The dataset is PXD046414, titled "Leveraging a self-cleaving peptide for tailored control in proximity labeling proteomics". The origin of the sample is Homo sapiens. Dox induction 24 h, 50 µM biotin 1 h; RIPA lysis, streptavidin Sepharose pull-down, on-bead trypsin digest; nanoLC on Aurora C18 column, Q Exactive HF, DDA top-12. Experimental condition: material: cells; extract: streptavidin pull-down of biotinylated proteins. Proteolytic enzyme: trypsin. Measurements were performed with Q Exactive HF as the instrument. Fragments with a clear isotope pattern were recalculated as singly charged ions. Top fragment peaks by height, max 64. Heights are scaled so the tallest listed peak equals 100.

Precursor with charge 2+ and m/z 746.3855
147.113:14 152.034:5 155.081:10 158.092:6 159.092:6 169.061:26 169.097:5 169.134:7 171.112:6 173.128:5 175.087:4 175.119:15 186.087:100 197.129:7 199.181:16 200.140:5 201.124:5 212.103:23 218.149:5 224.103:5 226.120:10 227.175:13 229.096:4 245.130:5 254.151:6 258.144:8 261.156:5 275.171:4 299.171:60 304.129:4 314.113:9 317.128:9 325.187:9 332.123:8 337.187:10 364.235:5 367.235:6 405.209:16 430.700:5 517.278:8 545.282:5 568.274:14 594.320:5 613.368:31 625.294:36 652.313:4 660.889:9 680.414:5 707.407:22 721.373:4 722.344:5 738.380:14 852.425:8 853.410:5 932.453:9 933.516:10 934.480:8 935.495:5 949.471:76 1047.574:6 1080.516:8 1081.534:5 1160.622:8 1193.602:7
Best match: GQILMPNIGYGSNK - 99%
Modified residues: none
Elemental formula: C65H106N18O20S
Share of listed intensity explained: 60%
Cleavages seen: 11 of 13
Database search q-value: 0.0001
Protein match: Large ribosomal subunit protein eL32 (RPL32, P62910)
Position in protein: 51-64
Precursor neutral mass: 1490.756 Da
Explained peaks: y1+ 147.113, a2+ 158.092, b2-NH3+ 169.061, int IG 171.112, b2+ 186.087, int IL-CO 199.181, int PN 212.103, int IL 227.175, int LM 245.130, y2+ 261.156, b3+ 299.171, int PNI 325.187, y4+ 405.209, y5+ 568.274, y6+ 625.294, y7+ 738.380, y8+ 852.425, y9-NH3+ 932.453, y9+ 949.471, y10+ 1080.516, y11+ 1193.602